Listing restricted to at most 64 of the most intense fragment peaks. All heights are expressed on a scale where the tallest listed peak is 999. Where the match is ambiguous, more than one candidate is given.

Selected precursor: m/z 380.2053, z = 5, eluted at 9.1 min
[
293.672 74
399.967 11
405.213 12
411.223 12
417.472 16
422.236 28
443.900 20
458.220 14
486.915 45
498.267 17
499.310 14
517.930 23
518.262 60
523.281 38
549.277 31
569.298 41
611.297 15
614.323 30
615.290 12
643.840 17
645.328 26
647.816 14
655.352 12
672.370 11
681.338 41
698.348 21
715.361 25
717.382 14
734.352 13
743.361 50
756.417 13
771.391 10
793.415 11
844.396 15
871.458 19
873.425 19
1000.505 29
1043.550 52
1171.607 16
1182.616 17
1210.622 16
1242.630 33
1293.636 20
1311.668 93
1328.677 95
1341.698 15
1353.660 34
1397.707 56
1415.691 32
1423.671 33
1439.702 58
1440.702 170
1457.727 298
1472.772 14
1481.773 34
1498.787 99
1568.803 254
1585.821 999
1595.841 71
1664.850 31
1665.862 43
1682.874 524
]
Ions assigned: 293.672 -> y5²⁺; 715.361 -> y6; 422.236 -> y7²⁺; 1043.550 -> y9; 1328.677 -> y11; 1457.727 -> y12; 1585.821 -> y13; 793.415 -> y13²⁺; 1682.874 -> y14; 698.348 -> b6; 1182.616 -> b10; 1311.668 -> b11; 498.267 -> y4-NH3; 569.298 -> y5-NH3; 1439.702 -> y12-H2O; 1440.702 -> y12-NH3; 1568.803 -> y13-NH3; 1664.850 -> y14-H2O; 1665.862 -> y14-NH3; 681.338 -> b6-NH3; 1293.636 -> b11-H2O; 647.816 -> b11-NH3²⁺; 458.220 -> internal-AEKE
Interpretation: TIPKEERAEKEARRPS - 0.99
Elemental formula: C79H137N27O27
Precursor error: -14.5 ppm
Intensity explained: 74%
Cleavages seen: 9 of 15
Taxon: Rattus norvegicus

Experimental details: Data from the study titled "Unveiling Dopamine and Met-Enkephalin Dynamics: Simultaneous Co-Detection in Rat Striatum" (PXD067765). This sample is of Rattus norvegicus origin. Sample details: material: striatal slice releasate; extract: C18 microbead capture. There was no protease digestion in this experiment. Tandem mass spectra were obtained on timsTOF Pro 2.